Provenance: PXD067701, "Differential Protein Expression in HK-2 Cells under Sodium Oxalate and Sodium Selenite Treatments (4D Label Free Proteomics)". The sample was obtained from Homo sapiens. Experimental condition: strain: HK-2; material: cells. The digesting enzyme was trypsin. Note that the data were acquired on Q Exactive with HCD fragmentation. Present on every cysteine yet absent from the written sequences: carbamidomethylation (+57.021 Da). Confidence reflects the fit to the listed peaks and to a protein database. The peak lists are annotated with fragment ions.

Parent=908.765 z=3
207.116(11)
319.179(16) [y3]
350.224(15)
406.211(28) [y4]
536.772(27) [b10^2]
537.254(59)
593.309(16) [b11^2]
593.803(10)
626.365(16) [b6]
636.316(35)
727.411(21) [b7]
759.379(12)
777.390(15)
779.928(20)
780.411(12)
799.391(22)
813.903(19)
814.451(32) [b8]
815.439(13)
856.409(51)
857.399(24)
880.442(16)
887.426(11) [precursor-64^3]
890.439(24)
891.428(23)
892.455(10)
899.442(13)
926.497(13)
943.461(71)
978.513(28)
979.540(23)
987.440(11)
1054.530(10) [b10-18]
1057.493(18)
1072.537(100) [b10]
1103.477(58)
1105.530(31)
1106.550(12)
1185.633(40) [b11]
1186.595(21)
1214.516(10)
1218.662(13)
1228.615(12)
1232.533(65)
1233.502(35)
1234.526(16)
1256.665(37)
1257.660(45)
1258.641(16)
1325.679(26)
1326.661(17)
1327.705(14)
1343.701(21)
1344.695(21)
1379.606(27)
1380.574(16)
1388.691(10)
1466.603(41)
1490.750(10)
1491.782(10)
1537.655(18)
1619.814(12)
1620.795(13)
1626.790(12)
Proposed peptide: RGEIGLTSEEIGSFECSGYVM(ox)SGSR, probable
Mods: oxidation on M21
Chemical formula: C112H178N32O43S2
Cleavages seen: 7 of 24
From protein: NKAP-like protein (NKAPL, Q5M9Q1)
Protein positions: 321-345
Taxon: Homo sapiens
Measured neutral mass: 2723.273 Da